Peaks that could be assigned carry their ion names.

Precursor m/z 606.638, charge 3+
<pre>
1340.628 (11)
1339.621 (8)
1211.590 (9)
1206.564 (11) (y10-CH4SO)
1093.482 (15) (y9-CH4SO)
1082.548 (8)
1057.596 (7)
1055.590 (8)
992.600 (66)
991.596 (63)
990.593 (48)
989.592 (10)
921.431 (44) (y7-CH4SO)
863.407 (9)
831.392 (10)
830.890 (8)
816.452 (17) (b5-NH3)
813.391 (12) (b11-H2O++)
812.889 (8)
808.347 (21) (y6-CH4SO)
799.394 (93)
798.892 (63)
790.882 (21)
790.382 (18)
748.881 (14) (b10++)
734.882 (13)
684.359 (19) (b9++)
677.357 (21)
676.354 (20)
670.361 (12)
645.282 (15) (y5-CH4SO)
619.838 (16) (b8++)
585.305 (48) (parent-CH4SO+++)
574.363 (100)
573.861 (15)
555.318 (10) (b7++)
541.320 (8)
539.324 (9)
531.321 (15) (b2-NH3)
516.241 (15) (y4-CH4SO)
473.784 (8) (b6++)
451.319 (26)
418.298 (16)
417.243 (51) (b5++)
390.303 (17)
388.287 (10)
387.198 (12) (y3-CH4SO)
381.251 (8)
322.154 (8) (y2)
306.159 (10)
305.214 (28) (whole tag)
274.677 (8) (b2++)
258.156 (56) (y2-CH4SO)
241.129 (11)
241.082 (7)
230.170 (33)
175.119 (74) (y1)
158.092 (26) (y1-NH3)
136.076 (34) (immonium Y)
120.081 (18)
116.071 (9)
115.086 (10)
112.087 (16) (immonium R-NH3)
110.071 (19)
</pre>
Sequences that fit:
1. [TMTpro]-SRLGDLYEEEM[Oxidation]R (99%)
Modifications: a TMTpro tag on the N-terminus and oxidation on M11; Formula: C70[13C]7H125N19[15N]2O27S; Order taken from the database: S1-R2, L3-D5

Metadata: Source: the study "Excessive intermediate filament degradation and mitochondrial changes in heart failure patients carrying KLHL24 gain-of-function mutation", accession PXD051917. The sample originates from Homo sapiens. Proteolysis: trypsin. Fragmentation: HCD; instrument: Orbitrap Exploris 480.